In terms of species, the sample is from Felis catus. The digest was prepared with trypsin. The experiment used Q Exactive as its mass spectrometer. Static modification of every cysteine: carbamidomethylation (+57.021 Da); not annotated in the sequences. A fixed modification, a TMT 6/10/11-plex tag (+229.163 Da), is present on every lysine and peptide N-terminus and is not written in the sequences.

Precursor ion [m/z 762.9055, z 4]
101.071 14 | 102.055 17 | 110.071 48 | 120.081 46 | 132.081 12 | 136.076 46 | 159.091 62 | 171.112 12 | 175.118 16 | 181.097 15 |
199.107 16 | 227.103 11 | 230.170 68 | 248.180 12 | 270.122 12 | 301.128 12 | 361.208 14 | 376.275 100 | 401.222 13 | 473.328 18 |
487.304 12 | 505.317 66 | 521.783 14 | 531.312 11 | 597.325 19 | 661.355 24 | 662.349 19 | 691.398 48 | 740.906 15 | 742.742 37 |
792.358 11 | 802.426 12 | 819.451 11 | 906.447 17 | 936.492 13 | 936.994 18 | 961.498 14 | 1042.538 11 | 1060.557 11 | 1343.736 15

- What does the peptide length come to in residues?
  The peptide has 22 residues.

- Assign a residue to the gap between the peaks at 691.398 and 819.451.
  A residue mass of 128.059, that of glutamine (Q), matches the observed gap of 128.053.

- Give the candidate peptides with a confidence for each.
  MIGMTPTVIAVHYLDQTEQWEK (high)

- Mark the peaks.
  376.275 → y1
505.317 → y2
691.398 → y3
819.451 → y4
361.208 → b1
531.312 → b3
662.349 → b4
961.498 → b7
1060.557 → b8
1343.736 → b11
740.906 → b12++
936.492 → b15++
487.304 → y2-H2O
802.426 → y4-NH3
401.222 → y4-H2O++
1042.538 → b17-NH3++
171.112 → internal-IG
181.097 → internal-TP-H2O
199.107 → internal-TP
301.128 → internal-HY
101.071 → imm. Q
102.055 → imm. E
110.071 → imm. H
136.076 → imm. Y
159.091 → imm. W
230.170 → intact tag
936.994 → b15++ isotope

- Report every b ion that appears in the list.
  b1, b3, b4, b7, b8, b11, b12 and b15.

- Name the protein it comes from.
  Complement C3 (C3, A0ABI8ASK7), residues 1016 to 1037.

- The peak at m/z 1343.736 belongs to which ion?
  At m/z 1343.736: b11, corresponding to the first 11 residues (MIGMTPTVIAV), charge 1+.